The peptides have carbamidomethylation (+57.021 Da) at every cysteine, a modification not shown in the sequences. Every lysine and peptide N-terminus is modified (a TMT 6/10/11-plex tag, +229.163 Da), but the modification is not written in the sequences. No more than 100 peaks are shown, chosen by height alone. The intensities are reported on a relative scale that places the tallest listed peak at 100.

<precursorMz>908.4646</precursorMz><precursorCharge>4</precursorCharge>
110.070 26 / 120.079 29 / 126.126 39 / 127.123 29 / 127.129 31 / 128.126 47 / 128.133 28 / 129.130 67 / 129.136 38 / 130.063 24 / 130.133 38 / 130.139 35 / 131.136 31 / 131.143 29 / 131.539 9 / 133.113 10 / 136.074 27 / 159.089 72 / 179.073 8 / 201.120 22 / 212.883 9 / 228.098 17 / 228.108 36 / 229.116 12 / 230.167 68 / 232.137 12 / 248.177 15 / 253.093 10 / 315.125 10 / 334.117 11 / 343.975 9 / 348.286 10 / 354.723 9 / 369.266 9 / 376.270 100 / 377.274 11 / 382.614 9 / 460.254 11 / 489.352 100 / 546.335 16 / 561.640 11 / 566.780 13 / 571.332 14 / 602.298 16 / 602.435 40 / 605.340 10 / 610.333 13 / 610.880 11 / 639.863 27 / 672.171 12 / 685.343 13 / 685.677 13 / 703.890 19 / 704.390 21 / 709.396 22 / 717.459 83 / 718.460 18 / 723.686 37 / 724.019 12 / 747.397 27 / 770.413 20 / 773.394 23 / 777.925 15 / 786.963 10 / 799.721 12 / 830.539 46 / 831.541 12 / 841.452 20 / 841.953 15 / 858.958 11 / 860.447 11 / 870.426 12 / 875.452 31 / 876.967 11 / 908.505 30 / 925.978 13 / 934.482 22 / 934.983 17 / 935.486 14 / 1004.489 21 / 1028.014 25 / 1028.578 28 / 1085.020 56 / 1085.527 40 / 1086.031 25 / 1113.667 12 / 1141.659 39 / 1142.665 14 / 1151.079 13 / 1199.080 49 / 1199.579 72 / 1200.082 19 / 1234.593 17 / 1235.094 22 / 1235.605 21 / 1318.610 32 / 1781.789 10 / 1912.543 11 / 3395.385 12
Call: RLEEASLLHQFQADADDIDAWM(ox)LDILK (prob. 0.99)
Mods: oxidation on M22; Molecular formula: C156[13C]8H258N38[15N]2O50S; Theoretical neutral mass: 3629.8805 Da; Bonds covered: 16 of 26; Protein match: Spectrin beta chain, non-erythrocytic 1 (Sptbn1, Q62261); Precursor neutral mass: 3629.829 Da; Order not shown by the fragments: R1-L7, F11-Q12, A15-D16, I18-D19, W21-M22
Peak assignments:
m/z 376.270: y1
m/z 489.352: y2
m/z 717.459: y4
m/z 1199.579: b19^2+ isotope
m/z 159.089: imm W
m/z 230.167: intact tag
m/z 129.130: tag reporter
m/z 1085.020: b17^2+
m/z 1199.080: b19^2+
m/z 128.126: tag reporter
m/z 830.539: y5
m/z 1085.527: b17^2+ isotope
m/z 602.435: y3
m/z 1141.659: b8
m/z 126.126: tag reporter
m/z 129.136: tag reporter
m/z 130.133: tag reporter
m/z 723.686: b17^3+
m/z 130.139: tag reporter
m/z 127.129: tag reporter
m/z 131.136: tag reporter
m/z 127.123: tag reporter
m/z 131.143: tag reporter
m/z 120.079: imm F
m/z 128.133: tag reporter
m/z 1028.578: b7
m/z 639.863: b9^2+
m/z 110.070: imm H
m/z 1086.031: b17^2+ 2nd isotope
m/z 1235.094: b20^2+ isotope
m/z 201.120: int(SL)
m/z 934.482: b14^2+
m/z 1235.605: b20^2+ 2nd isotope
m/z 704.390: b10^2+ isotope
m/z 841.452: b12^2+
m/z 703.890: b10^2+
m/z 1200.082: b19^2+ 2nd isotope
m/z 718.460: y4 isotope
m/z 934.983: b14^2+ isotope
m/z 1234.593: b20^2+
m/z 841.953: b12^2+ isotope
m/z 1142.665: b8 isotope
m/z 935.486: b14^2+ 2nd isotope
m/z 571.332: b8^2+
m/z 685.343: b16^3+
m/z 685.677: b16^3+ isotope
m/z 229.116: int(DI)
m/z 799.721: b19^3+
m/z 1113.667: a8
m/z 724.019: b17^3+ isotope
m/z 831.541: y5 isotope
m/z 334.117: int(WM(ox))
m/z 876.967: b13^2+
m/z 377.274: y1 isotope
m/z 315.125: int(QAD)

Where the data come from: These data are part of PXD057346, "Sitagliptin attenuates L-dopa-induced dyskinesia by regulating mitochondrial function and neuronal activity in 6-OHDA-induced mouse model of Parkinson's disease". The biological source of the sample is Mus musculus. The protease here was trypsin. Instrument: Orbitrap Exploris 240, HCD.